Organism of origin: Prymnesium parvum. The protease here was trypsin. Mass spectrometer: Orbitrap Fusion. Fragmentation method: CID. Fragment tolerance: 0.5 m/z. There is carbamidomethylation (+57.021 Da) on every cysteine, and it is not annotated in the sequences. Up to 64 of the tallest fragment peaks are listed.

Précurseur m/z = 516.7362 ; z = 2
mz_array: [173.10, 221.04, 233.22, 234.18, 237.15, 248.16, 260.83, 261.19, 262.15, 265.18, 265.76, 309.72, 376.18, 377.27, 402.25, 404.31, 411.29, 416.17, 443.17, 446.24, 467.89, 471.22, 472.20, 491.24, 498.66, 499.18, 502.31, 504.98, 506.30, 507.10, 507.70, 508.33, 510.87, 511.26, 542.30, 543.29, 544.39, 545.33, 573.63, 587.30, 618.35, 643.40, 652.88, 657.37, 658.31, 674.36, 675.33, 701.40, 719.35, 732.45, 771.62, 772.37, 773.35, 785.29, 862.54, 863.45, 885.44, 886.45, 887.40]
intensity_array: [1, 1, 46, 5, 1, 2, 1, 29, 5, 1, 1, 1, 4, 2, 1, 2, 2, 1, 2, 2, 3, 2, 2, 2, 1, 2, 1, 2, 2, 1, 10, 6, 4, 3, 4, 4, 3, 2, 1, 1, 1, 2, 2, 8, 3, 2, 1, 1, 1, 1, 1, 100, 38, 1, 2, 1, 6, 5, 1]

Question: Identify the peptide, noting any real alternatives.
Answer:
1. FLDDMYTK 0.99

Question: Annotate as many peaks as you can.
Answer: 248.16 is y2+, 411.29 is y3+, 542.30 is y4+, 657.37 is y5+, 772.37 is y6+, 885.44 is y7+, 261.19 is b2+, 376.18 is b3+, 491.24 is b4+, 233.22 is a2+, 507.70 is parent-H2O++, 377.27 is b3+ isotope, 658.31 is y5+ isotope, 773.35 is y6+ isotope

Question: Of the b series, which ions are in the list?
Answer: b2, b3 and b4.

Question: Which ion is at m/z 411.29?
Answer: That peak, m/z 411.29, is y3+: the last 3 residues (YTK), charge 1+.

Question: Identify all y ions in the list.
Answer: y2, y3, y4, y5, y6 and y7.